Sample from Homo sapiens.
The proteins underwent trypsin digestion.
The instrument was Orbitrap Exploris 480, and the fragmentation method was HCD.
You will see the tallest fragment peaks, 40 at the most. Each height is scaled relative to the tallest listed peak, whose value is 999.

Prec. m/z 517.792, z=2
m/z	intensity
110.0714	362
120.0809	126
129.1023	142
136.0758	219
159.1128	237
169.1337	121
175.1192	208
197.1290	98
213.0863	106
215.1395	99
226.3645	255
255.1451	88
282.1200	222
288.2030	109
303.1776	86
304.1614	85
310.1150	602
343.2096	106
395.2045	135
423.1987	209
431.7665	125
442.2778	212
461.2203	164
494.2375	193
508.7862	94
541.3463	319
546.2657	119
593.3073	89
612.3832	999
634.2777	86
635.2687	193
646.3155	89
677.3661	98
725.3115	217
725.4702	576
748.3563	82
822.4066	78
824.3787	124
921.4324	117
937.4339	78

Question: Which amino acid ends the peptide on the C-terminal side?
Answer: Arginine, symbol R.

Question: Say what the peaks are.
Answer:
mz,ion
175.12,y1
343.21,y3
442.28,y4
541.35,y5
612.38,y6
725.47,y7
431.77,y8++
310.12,b3
423.20,b4
494.24,b5
593.31,b6
255.15,y2-NH3
282.12,a3
395.20,a4
508.79,parent-H2O++
110.07,imm. H

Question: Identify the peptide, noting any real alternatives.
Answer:
* N(+0.98)GHLAVVAPR: firm

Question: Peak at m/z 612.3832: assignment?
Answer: m/z 612.3832 represents y6, namely the last 6 residues (AVVAPR), charge 1+.

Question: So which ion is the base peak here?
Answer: What appears at m/z 612.3832 is y6, namely the last 6 residues (AVVAPR), charge 1+.

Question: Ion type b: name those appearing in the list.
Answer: b3, b4, b5 and b6.